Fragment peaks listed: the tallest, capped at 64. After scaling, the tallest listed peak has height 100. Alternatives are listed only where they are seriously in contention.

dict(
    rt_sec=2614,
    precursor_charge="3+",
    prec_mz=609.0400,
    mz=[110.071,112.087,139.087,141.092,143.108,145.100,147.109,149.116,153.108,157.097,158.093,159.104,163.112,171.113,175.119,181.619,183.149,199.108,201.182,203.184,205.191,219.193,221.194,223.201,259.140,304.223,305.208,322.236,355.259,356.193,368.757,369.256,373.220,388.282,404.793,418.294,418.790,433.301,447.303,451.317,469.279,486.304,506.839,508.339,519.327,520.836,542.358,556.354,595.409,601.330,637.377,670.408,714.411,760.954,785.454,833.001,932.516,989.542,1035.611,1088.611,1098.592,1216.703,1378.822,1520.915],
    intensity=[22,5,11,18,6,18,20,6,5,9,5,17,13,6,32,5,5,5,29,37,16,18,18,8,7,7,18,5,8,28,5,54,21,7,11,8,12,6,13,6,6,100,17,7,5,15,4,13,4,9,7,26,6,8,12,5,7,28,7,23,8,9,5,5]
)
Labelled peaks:
imm R-NH3	112.087
int(VG)	157.097
y1-NH3	158.093
int(PT-CO)	171.113
y1	175.119
int(PT)	199.108
y2-NH3	259.140
y3-NH3	356.193
b1^2+	369.256
y3	373.220
b2^2+	418.790
b3^2+	447.303
y4-NH3	469.279
y4	486.304
b4^2+	520.836
b5^2+	556.354
y5	601.330
b7^2+	670.408
y6	714.411
y7	785.454
y8	932.516
y9	989.542
y10	1088.611
What it could be:
* [+304.2054]-K[+304.2054]VGFALDLPTR: 0.99
Elemental formula: C70[13C]14H141N21[15N]2O21
Monoisotopic mass: 1824.1083 Da
Matched intensity: 50%
Cleavages seen: 9 of 10
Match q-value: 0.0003

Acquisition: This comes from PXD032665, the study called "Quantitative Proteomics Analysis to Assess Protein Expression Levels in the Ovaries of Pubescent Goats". The sample comes from Capra hircus. Recorded for this sample: strain: Anhui white goat; material: ovary; itraq mix: prepubertal and pubertal ovaries. Enzyme: trypsin. The experiment used Q Exactive HF as its mass spectrometer.